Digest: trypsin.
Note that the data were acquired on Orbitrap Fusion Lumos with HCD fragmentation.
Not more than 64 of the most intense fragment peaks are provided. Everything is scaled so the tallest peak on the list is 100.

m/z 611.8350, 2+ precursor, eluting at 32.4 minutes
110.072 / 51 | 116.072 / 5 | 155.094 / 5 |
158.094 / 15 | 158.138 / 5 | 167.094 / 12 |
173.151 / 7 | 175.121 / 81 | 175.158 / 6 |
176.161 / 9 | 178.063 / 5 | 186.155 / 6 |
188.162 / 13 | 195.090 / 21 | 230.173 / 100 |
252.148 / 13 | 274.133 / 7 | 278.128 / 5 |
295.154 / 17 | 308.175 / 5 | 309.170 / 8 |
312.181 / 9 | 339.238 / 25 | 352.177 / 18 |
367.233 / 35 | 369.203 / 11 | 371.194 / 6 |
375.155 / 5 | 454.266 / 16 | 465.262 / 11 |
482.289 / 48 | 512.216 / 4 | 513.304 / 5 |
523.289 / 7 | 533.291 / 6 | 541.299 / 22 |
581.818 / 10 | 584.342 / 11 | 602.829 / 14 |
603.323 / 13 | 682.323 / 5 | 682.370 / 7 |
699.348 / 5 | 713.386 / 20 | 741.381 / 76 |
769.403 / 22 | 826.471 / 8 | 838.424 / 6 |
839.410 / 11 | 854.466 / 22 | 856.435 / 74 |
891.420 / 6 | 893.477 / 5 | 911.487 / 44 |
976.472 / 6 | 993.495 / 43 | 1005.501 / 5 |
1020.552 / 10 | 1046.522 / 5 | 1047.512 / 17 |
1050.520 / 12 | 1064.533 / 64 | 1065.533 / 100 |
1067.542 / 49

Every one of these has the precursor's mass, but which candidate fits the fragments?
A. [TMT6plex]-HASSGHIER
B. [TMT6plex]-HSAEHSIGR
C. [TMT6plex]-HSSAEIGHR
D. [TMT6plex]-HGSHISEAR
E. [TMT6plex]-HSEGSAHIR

Select C ([TMT6plex]-HSSAEIGHR).

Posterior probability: 99%
Fragment matches: 110.072 -> imm. H, 158.094 -> y1-NH3, 167.094 -> int(GH-CO), 175.121 -> y1, 195.090 -> int(GH), 230.173 -> cleaved tag, 295.154 -> y2-NH3, 308.175 -> int(IGH), 312.181 -> y2, 339.238 -> a1, 352.177 -> y3-NH3, 367.233 -> b1, 369.203 -> y3, 371.194 -> b5++, 375.155 -> int(SSAE), 454.266 -> b2, 465.262 -> y4-NH3, 482.289 -> y4, 513.304 -> a3, 523.289 -> b3-H2O, 541.299 -> b3, 602.829 -> p-H2O++, 603.323 -> p-NH3++, 682.370 -> y6, 713.386 -> a5, 741.381 -> b5, 769.403 -> y7, 826.471 -> a6, 838.424 -> y8-H2O, 839.410 -> y8-NH3, 854.466 -> b6, 856.435 -> y8, 893.477 -> b7-H2O, 911.487 -> b7